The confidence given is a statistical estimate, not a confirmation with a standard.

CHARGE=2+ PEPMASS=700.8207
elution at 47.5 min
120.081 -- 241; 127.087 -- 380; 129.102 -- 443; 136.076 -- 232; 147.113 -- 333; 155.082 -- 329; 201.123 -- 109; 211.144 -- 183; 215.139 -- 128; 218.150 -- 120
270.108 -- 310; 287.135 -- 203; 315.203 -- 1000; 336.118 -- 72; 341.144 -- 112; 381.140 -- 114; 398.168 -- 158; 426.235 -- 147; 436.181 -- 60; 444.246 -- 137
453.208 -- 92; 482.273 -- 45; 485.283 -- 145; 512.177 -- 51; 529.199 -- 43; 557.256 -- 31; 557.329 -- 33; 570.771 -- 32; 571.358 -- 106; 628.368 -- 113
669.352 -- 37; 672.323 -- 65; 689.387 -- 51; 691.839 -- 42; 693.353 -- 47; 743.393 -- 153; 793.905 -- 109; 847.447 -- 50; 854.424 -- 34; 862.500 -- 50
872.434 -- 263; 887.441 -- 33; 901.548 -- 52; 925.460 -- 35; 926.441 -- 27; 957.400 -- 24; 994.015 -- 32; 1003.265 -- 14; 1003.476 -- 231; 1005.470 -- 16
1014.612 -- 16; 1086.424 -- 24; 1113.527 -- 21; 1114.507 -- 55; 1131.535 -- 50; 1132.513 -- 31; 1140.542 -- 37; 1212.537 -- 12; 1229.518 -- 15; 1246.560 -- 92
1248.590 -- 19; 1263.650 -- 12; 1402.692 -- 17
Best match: GPDQMEDALEPAK, near certain, 99%
Modifications: none; Molecular formula: C58H93N15O23S; Calculated mass: 1399.6289 Da; Precursor mass error: -1.5 ppm; Intensity explained: 66%; Bond coverage: 11 of 12; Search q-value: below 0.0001; Neutral mass: 1399.627 Da; Order not shown by the fragments: G1-P2
Labelled peaks:
| m/z | ion |
|---|---|
| 315.203 | y3 |
| 129.102 | y1-H2O |
| 127.087 | a2 |
| 147.113 | y1 |
| 155.082 | b2 |
| 270.108 | b3 |
| 872.434 | y8 |
| 1003.476 | y9 |
| 398.168 | b4 |
| 743.393 | y7 |
| 426.235 | y4-H2O |
| 444.246 | y4 |
| 218.150 | y2 |
| 381.140 | b4-NH3 |
| 628.368 | y6 |
| 341.144 | int(PDQ) |
| 201.123 | y2-NH3 |
| 1246.560 | y11 |
| 1114.507 | y10-NH3 |
| 512.177 | b5-NH3 |
| 1131.535 | y10 |
| 854.424 | y8-H2O |
| 557.329 | y5 |
| 957.400 | b9 |
| 1113.527 | y10-H2O |

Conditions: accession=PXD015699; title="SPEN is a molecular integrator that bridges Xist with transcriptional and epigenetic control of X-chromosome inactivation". The sample was obtained from Mus musculus. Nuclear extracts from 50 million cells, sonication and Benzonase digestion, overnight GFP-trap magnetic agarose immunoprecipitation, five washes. Sample conditions: material: nuclear extract; extract: GFP-trap immunoprecipitate. Proteins were subjected to digestion with trypsin. Recorded with HCD fragmentation (instrument: Q Exactive HF-X).